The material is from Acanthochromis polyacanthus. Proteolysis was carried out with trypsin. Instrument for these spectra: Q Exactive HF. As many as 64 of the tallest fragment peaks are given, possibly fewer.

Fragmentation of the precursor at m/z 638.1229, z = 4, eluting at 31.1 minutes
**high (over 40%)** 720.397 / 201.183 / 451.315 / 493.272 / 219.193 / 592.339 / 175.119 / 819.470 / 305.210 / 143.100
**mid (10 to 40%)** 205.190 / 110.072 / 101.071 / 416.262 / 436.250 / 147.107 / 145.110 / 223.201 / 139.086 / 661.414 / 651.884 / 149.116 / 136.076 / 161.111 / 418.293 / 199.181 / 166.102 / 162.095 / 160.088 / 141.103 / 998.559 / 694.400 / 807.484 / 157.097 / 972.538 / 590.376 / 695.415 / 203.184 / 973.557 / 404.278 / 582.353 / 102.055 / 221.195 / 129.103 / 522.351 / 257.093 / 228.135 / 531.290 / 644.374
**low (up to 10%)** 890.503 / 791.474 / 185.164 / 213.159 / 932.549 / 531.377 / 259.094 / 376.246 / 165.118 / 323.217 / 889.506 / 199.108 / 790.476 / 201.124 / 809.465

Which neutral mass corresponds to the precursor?
2548.462 Da = 4 × (m/z − 1.00728).

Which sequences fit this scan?
* (itraq8)-MGVQVIISDPEK(itraq8)LDQIR, 90%

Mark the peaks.
- 101.071: immonium Q
- 102.055: immonium E
- 175.119: y1
- 305.210: whole tag
- 416.262: y3
- 436.250: b1
- 493.272: b2
- 531.290: y4
- 592.339: b3
- 644.374: y5
- 651.884: y8++
- 661.414: internal K(itraq8)LD
- 720.397: b4
- 791.474: a5
- 809.465: y11++
- 819.470: b5
- 932.549: b6

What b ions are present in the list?
b1, b2, b3, b4, b5 and b6.

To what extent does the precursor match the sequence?
The theoretical m/z is 638.1200, which gives an error of +4.6 ppm.

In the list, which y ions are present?
y1, y3, y4, y5, y8 and y11.

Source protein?
T-complex protein 1 subunit alpha (A0A3Q1EGI7), residues 251 to 267; number of other genes with the same peptide: 1.